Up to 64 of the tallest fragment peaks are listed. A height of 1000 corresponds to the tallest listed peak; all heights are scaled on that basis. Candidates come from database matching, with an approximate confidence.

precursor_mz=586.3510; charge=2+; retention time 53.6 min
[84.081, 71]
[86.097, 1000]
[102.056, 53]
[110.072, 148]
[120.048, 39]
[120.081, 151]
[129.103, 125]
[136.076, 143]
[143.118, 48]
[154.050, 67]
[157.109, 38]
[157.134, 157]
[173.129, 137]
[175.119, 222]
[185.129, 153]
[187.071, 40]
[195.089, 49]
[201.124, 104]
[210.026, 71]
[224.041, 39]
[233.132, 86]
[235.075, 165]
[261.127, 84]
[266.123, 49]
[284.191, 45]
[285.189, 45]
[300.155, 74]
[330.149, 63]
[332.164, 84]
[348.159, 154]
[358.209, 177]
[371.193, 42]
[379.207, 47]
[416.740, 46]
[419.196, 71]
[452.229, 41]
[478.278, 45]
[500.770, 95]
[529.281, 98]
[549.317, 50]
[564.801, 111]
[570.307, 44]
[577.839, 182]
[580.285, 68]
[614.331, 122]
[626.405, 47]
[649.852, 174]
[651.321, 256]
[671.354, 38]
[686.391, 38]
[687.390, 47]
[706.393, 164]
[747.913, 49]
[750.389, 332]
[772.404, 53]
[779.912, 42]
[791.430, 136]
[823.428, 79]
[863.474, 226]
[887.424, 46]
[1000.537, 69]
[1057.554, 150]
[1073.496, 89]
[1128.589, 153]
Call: RLFEGPALLR
ID confidence: highly likely
Competing matches: none
Modifications: none | Chemical formula: C54H90N16O13 | Monoisotopic mass: 1170.6873 Da | Precursor error: +0.1 ppm | Backbone bonds with an ion: 3 of 9 | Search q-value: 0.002 | Protein's organism: Ectocarpus siliculosus
Assignments:
m/z 86.097: imm L/I
m/z 102.056: imm E
m/z 120.081: imm F
m/z 157.109: y1-H2O
m/z 175.119: y1
m/z 285.189: y5^2+
m/z 529.281: b4-NH3
m/z 577.839: precursor-NH3^2+
m/z 626.405: y6
Likely also present: VGEDTTFTFR [z=2] - y4 570.307, y5 671.354, y6 772.404, y7 887.424, y9 1073.496

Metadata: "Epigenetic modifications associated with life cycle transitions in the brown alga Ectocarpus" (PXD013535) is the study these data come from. This one is from Ectocarpus siliculosus. The proteins underwent trypsin digestion. Precursors were fragmented using HCD; instrument: Q Exactive HF-X.